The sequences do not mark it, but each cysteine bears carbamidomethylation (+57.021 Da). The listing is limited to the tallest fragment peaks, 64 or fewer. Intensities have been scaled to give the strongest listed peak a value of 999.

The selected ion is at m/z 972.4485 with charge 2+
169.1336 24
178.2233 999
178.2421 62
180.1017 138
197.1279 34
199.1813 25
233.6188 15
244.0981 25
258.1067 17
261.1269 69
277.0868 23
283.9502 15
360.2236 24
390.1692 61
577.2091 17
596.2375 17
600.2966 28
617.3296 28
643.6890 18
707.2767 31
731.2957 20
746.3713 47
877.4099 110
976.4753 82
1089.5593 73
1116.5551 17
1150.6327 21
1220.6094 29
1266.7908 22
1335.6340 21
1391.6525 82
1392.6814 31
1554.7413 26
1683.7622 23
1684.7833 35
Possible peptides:
#1 LM[Oxidation]EYGNMLVMEQENVK (prob. 99%)
Monoisotopic mass: 1942.8839 Da; Matched intensity: 32%; Bonds covered: 10 of 15; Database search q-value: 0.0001; Residues the ladder does not order: L1-M2, G5-N6, Q12-E13, N14-K16
Interpreted peaks:
169.1336 24 unknown
178.2233 999 unknown
178.2421 62 unknown
180.1017 138 unknown
197.1279 34 b2-CH4SO
199.1813 25 unknown
233.6188 15 unknown
244.0981 25 unknown
258.1067 17 unknown
261.1269 69 b2
277.0868 23 unknown
283.9502 15 unknown
360.2236 24 y3
390.1692 61 b3
577.2091 17 unknown
596.2375 17 unknown
600.2966 28 y5-NH3
617.3296 28 y5
643.6890 18 unknown
707.2767 31 b6-NH3
731.2957 20 unknown
746.3713 47 y6
877.4099 110 y7
976.4753 82 y8
1089.5593 73 y9
1116.5551 17 unknown
1150.6327 21 unknown
1220.6094 29 y10
1266.7908 22 unknown
1335.6340 21 unknown
1391.6525 82 y12
1392.6814 31 unknown
1554.7413 26 y13
1683.7622 23 y14
1684.7833 35 unknown

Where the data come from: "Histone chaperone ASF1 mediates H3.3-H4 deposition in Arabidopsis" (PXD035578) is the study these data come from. The biological source of the sample is Arabidopsis thaliana. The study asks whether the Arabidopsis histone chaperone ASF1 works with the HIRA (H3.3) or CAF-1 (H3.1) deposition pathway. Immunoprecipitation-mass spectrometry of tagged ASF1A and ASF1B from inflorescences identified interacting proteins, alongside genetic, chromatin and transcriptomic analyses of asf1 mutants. Sample conditions: strain: Col-0; method: IP-MS, 140 min gradient, Orbitrap. Digestion protease: trypsin. The method of fragmentation was HCD.